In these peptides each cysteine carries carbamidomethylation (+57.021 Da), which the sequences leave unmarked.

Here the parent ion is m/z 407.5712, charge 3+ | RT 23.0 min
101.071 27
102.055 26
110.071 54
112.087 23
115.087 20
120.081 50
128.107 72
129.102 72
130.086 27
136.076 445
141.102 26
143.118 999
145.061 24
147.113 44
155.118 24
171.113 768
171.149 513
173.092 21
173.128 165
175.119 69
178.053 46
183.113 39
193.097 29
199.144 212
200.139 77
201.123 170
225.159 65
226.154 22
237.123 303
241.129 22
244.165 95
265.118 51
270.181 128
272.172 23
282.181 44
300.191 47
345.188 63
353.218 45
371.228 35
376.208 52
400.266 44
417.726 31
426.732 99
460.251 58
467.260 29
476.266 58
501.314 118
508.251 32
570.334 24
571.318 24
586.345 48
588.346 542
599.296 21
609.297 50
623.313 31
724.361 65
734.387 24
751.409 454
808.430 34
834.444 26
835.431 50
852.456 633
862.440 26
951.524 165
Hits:
1. VAVVTYSTRPK: secure, 99%
Mods: none; Monoisotopic mass: 1219.6925 Da; Intensity explained: 86%; Cleavages seen: 9 of 10; Order taken from the database: V1-A2
Explained peaks:
147.113	y1
244.165	y2
400.266	y3
501.314	y4
588.346	y5
751.409	y6
376.208	y6 2+
852.456	y7
426.732	y7 2+
951.524	y8
476.266	y8 2+
171.113	b2
270.181	b3
129.102	y1-H2O
130.086	y1-NH3
226.154	y2-H2O
570.334	y5-H2O
571.318	y5-NH3
734.387	y6-NH3
834.444	y7-H2O
835.431	y7-NH3
417.726	y7-H2O 2+
467.260	y8-H2O 2+
143.118	a2
171.149	int(VV-CO)
173.128	int(VT-CO)
183.113	int(VT-H2O)
199.144	int(VV)
201.123	int(VT)
237.123	int(TY-CO)
265.118	int(TY)
282.181	int(VVT-H2O)
300.191	int(VVT)
345.188	int(STR)
371.228	int(AVVT)
508.251	int(YSTR)
112.087	R-NH3 immonium
136.076	Y immonium

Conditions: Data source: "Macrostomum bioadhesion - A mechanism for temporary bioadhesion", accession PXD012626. Sample organism: Macrostomum lignano. The sample: strain: DV1; material: adhesive footprints. The protein sample was treated with trypsin for digestion. The spectra come from Q Exactive, and fragmentation was by HCD.